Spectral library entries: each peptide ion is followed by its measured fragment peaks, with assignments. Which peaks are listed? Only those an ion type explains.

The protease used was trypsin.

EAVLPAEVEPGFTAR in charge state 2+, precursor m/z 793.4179
"183.080","132" (b2-H2O)
"201.086","999" (b2)
"272.160","141" (a3)
"282.140","147" (b3-H2O)
"298.137","205" (internal PAE)
"300.155","586" (b3)
"510.295","99" (b5)
"587.293","220" (y11(2+))
"648.353","216" (y6)
"777.387","162" (y7)
"876.443","186" (y8)
"1076.540","140" (y10)
"1156.553","110" (y11-NH3)
"1173.593","437" (y11)
Match confidence: almost certain, 99%